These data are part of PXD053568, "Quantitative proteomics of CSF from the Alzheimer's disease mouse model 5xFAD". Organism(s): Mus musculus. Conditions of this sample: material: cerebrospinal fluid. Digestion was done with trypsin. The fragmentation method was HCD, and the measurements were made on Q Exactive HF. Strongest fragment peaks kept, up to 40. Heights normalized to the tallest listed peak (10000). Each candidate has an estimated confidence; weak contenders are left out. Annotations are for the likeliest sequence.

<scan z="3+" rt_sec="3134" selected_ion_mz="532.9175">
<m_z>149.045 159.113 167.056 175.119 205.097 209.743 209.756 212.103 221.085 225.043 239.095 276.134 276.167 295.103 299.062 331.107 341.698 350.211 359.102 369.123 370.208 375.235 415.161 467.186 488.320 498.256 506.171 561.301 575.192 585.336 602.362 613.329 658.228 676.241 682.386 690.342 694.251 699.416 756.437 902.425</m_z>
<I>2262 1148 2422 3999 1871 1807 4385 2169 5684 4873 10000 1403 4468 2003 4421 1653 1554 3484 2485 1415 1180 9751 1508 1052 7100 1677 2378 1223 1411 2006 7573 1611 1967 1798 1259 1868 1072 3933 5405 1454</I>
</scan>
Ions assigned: y1 +R = 175.119, y2 +T = 276.167, y3 +V = 375.235, y4 +L = 488.320, y5 +N = 602.362, y6 +P = 699.416, y6^2+ = 350.211, y7 +G = 756.437, y5-17 = 585.336, y6-17 = 682.386, y6-17^2+ = 341.698, y7-17^2+ = 370.208, b3-18 = 359.102, b4-18 = 506.171, b6-18 = 694.251, internal PN = 212.103
Suggested sequence: DTC[Carbamidomethyl]FSTEGPNLVTR
Reliability: 99%
Lower-ranked matches: none found
PTMs: carbamidomethylation on C3; Molecular formula: C66H105N19O25S; Calculated mass: 1595.7250 Da; Mass error: +3.6 ppm; Explained intensity: 50%; Bond coverage: 7 of 13; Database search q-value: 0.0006; Protein match: Albumin (Alb, P07724); Position in protein: 589-602; Species: Mus musculus; Precursor neutral mass: 1595.731 Da; Order not fixed by the main ion series: D1-E7